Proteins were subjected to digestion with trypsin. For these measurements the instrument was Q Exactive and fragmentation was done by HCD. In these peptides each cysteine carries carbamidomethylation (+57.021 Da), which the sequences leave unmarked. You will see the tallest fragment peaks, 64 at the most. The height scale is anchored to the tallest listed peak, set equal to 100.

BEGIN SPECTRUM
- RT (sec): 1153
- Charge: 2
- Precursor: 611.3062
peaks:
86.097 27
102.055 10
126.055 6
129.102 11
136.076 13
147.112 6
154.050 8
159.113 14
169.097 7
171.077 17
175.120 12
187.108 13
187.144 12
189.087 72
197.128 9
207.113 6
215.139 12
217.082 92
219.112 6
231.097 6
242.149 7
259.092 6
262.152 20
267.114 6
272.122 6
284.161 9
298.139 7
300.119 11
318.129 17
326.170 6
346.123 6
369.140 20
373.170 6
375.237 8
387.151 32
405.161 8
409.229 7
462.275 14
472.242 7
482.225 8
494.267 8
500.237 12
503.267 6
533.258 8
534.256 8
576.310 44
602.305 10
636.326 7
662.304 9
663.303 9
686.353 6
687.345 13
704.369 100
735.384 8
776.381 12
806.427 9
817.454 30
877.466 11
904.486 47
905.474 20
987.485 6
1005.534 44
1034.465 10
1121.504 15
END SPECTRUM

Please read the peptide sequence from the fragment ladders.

The precursor sits at m/z 611.3062 with charge 2+, so the neutral mass is 1220.598 Da.

The y ions, taken from the C-terminus, build up from water plus a proton (19.018):
y1 175.120: +156.102 = R
y2 262.152: +87.032 = S
y3 375.237: +113.085 = L/I
y5 576.310: +201.073 = a gap that fits N + S (order open)
y6 704.369: +128.059 = Q
y7 817.454: +113.085 = L/I
y8 904.486: +87.032 = S
y9 1005.534: +101.048 = T
Whole peptide (MH+) minus the last y ion: 216.07 = a gap that fits D + T, or E + S (order open)

b series, read from the N-terminus, starting from a proton (1.007):
b2 217.082: +216.075 = a gap that fits D + T, or E + S (order open)
b3 318.129: +101.047 = T
b4 405.161: +87.032 = S

So far the sequence reads <216.075>TSLQ<201.073>LSR, with masses in place of the unread parts. I and L are not distinguished.

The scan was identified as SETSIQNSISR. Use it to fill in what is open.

216.075 = SE (calculated 216.075)
201.073 = NS (calculated 201.075)
Calculated mass 1220.600 Da; observed 1220.598 Da.

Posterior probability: 99%
Peaks accounted for:
  86.097 immonium L/I
  102.055 immonium E
  175.120 y(1)
  189.087 a(2)
  217.082 b(2)
  231.097 int(ET)
  242.149 int(IQ)
  262.152 y(2)
  300.119 b(3)-H2O
  318.129 b(3)
  375.237 y(3)
  387.151 b(4)-H2O
  405.161 b(4)
  409.229 y(7)++
  494.267 y(9)-H2O++
  500.237 b(5)-H2O
  503.267 y(9)++
  576.310 y(5)
  602.305 prec-H2O++
  686.353 y(6)-H2O
  687.345 y(6)-NH3
  704.369 y(6)
  817.454 y(7)
  904.486 y(8)
  1005.534 y(9)